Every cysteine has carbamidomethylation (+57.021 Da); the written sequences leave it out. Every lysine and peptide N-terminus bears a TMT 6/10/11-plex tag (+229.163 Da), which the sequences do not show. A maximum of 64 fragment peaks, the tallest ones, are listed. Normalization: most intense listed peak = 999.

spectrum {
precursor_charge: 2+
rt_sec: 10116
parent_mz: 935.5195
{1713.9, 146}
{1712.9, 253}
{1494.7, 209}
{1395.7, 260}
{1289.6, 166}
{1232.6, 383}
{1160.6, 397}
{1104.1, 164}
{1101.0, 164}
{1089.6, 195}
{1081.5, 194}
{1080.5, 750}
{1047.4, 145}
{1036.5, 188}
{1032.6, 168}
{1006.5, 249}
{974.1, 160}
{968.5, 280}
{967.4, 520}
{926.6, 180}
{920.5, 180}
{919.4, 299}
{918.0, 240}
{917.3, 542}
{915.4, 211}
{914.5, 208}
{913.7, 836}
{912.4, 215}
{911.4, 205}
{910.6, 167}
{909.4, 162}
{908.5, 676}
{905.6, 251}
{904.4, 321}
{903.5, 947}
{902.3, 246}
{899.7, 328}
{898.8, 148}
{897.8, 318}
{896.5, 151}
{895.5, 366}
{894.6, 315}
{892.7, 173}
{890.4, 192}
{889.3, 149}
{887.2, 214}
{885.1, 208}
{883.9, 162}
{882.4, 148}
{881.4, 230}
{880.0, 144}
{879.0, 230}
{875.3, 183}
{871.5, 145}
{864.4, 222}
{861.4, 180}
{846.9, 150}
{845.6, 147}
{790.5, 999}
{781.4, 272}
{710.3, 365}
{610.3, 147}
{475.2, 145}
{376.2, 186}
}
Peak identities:
y1 376.2
y2 475.2
y5 790.5
y6 903.5
y7 1032.6
y8 1089.6
y9 1160.6
y10 1289.6
b4 710.3
b5 781.4
b7 967.4
b8 1080.5
b11 1395.7
b12 1494.7
parent-H2O²⁺ 926.6
y6 isotope 904.4
b7 isotope 968.5
b8 isotope 1081.5
Proposed sequence: TSYEAGELPFAVK [99%]
Modifications: only the fixed ones
Backbone bonds with an ion: 8 of 12
Protein match: Stonin-1 (Ston1, Q8CDJ8)
Protein positions: 514-526
Organism: Mus musculus
Measured neutral mass: 1869.024 Da

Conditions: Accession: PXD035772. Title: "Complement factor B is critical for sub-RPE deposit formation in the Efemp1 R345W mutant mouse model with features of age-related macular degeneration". The sample derives from Mus musculus. Cleavage enzyme: trypsin. Fragment spectra were generated by CID and measured on Orbitrap Fusion Lumos. The fragment scans are low resolution (about ±0.5 m/z).